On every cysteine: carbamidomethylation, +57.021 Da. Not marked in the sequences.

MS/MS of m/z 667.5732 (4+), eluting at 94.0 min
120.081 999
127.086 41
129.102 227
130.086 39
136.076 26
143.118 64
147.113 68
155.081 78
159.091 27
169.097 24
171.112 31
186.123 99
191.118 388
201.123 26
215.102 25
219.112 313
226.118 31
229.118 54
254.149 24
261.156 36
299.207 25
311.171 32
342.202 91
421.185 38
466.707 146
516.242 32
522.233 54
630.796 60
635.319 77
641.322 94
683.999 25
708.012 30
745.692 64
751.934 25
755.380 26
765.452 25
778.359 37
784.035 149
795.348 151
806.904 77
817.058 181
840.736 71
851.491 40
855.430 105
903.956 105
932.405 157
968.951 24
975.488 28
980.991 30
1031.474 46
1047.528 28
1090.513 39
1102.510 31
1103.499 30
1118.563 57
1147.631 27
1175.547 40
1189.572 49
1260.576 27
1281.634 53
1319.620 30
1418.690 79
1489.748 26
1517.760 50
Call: FAVDNAIYREIDASAVHCLTCNK
Match confidence: 0.99
Not ruled out: none found
Modifications: only the fixed ones
Chemical formula: C114H179N33O37S2
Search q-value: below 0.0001
Peak identities:
* 120.081 = imm F
* 191.118 = a2
* 219.112 = b2
* 129.102 = y1-H2O
* 817.058 = y21³⁺
* 932.405 = y7
* 795.348 = y6
* 784.035 = y20³⁺
* 466.707 = y7²⁺
* 635.319 = y5
* 840.736 = y22³⁺
* 147.113 = y1
* 143.118 = int(AV-CO)
* 745.692 = y19³⁺
* 630.796 = y11²⁺
* 229.118 = int(ID)
* 522.233 = y4
* 1031.474 = y8
* 1175.547 = y20²⁺
* 130.086 = y1-NH3
* 421.185 = y3
* 261.156 = y2
* 516.242 = y8²⁺
* 171.112 = int(AV)
* 1102.510 = y9
* 1260.576 = y11
* 136.076 = imm Y
* 201.123 = int(ID-CO)
* 683.999 = y17³⁺
* 215.102 = int(VD)
* 968.951 = y16²⁺

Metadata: The analysed material came from Trichoplusia ni. Human UBR4/KCMF1/CALM1 E4 ubiquitin ligase complexes (wild type and deletions of the KCMF1 ZZ-DZB domain, the UBR4 BS2 domain or the UBR4 UBL domain) were purified from insect cells. LC-MS identified insect proteins that copurify with the complexes, looking for proteins lost on domain deletion. Digests with three proteases were used to map the native N-termini of the copurified proteins. Each run is a combined search result covering several complex variants. Sample conditions: strain: High Five cells; material: purified recombinant human UBR4/KCMF1/CALM1 complex with copurified insect proteins; extract: HisTrap affinity and size-exclusion purification. The peptides result from digestion with trypsin. Run on Orbitrap Exploris 480, fragmented with HCD.